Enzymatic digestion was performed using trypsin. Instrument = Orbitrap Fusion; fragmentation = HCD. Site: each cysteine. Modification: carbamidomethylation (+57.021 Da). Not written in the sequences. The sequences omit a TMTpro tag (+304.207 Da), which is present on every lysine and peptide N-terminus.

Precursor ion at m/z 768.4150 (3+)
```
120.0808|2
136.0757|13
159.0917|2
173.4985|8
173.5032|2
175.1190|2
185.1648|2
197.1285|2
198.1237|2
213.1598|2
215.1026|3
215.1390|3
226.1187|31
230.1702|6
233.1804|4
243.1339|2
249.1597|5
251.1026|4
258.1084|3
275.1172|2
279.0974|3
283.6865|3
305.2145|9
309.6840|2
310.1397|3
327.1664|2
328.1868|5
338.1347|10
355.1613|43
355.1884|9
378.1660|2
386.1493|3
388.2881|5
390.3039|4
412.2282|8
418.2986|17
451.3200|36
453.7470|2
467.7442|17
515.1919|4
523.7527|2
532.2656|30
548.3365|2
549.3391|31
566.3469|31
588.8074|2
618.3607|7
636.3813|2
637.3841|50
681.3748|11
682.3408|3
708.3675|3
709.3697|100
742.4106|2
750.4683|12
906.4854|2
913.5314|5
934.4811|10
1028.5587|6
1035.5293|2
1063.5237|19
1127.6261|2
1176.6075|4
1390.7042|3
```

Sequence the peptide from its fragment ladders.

The uncharged mass of the precursor at m/z 768.4150 (3+) is 2302.223 Da.

y ladder as read from the C-terminus, with water plus a proton (19.018) as the base:
y1 451.3200: +432.3022 = K(+304.21)
y2 566.3469: +115.0269 = D
y3 637.3841: +71.0372 = A
y4 750.4683: +113.0842 = L/I
y5 913.5314: +163.0631 = Y
y6 1028.5587: +115.0273 = D
y7 1127.6261: +99.0674 = V
How far from the last y ion to MH+? 1175.60 = an unresolved gap

The b-ion series, read from the N-terminus, with a start of 1.007 (one proton):
b1 418.2986: +417.2913 = L/I with the terminal +304.21
b2 549.3391: +131.0405 = M
b3 709.3697: +160.0306 = C(+57.02)
b5 934.4811: +225.1114 = maybe P + Q; order not shown
b6 1063.5237: +129.0426 = E
b7 1176.6075: +113.0838 = L/I
b9 1390.7042: +214.0967 = maybe D + V; order not shown

These singly charged ions give only part of the sequence: LMC[225.1114]ELVDYLADK. Leu and Ile weigh the same, so both are written L.

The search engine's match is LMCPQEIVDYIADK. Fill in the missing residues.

225.1114 Da is PQ, whose residues add up to 225.111.
Peptide mass: 2302.220 Da (calculated).

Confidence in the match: 99%
Peak labels: 451.3200 = y1+ +K, 566.3469 = y2+ +D, 637.3841 = y3+ +A, 750.4683 = y4+ +I, 913.5314 = y5+ +Y, 1028.5587 = y6+ +D, 1127.6261 = y7+ +V, 418.2986 = b1+ +L, 549.3391 = b2+ +M, 709.3697 = b3+ +C, 934.4811 = b5+ +PQ, 1063.5237 = b6+ +E, 1176.6075 = b7+ +I, 1390.7042 = b9+ +VD, 548.3365 = y2-H2O+, 390.3039 = a1+, 681.3748 = a3+, 906.4854 = a5+, 1035.5293 = a6+, 185.1648 = int IV-CO, 198.1237 = int PQ-CO, 213.1598 = int IV, 215.1026 = int VD, 215.1390 = int EI-CO, 226.1187 = int PQ, 243.1339 = int EI, 251.1026 = int DY-CO, 258.1084 = int QE, 279.0974 = int DY, 328.1868 = int IVD, 355.1613 = int PQE, 378.1660 = int VDY, 386.1493 = int CPQ, 515.1919 = int CPQE, 682.3408 = int PQEIVD, 136.0757 = imm(Y), 305.2145 = intact tag